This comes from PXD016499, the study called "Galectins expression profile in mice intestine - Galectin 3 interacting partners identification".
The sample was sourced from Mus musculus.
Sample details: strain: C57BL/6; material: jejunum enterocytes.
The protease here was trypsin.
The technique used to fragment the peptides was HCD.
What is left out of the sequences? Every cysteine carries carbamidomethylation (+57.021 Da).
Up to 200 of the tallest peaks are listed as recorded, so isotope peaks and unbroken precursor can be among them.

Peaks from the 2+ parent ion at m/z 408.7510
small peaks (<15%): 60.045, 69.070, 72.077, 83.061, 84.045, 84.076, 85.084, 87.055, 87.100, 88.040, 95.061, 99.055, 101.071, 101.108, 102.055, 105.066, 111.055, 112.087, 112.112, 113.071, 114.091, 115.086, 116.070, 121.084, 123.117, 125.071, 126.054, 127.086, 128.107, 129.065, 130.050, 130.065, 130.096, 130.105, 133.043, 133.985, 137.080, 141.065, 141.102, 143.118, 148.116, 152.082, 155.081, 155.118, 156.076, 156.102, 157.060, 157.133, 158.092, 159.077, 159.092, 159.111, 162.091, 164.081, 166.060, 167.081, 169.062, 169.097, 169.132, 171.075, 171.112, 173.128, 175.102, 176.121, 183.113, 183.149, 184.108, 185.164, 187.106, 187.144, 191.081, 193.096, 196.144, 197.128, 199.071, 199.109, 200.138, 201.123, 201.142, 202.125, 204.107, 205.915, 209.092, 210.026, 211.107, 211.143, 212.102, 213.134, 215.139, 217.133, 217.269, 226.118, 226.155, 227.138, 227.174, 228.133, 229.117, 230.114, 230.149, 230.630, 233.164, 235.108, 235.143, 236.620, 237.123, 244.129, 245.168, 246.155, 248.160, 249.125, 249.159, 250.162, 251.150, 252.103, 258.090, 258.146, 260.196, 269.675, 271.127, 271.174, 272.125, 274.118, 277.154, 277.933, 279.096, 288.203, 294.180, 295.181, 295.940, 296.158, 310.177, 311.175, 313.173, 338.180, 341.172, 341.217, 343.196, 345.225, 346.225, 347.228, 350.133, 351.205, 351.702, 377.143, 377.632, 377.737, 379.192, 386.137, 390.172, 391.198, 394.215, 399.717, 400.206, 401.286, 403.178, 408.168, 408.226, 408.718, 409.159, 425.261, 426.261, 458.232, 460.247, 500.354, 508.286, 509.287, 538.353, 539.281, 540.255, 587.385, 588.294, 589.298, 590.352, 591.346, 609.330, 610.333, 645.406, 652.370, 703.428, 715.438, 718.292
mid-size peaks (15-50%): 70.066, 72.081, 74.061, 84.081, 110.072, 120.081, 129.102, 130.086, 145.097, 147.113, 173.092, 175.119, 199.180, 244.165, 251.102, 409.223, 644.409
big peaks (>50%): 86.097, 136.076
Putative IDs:
#1 TAGSVLLR (confident)
Molecular formula: C35H65N11O11; Bond coverage: 7 of 7; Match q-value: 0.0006; From protein: Aminopeptidase NAALADL1 (Naaladl1, Q7M758); Location: 576-583; Stretches of unproven order: none
What each peak is: 60.05 imm. S | 72.08 imm. V | 74.06 a1 | 86.10 imm. L/I | 87.10 imm. L/I isotope | 112.09 imm. R-NH3 | 145.10 a2 | 155.08 b2-H2O | 158.09 y1-NH3 | 173.09 b2 | 175.12 y1 | 176.12 y1 isotope | 212.10 b3-H2O | 226.12 int(GSV-H2O) | 230.11 b3 | 244.13 int(GSV) | 271.17 y2-NH3 | 288.20 y2 | 401.29 y3 | 500.35 y4 | 587.39 y5 | 644.41 y6 | 645.41 y6 isotope | 715.44 y7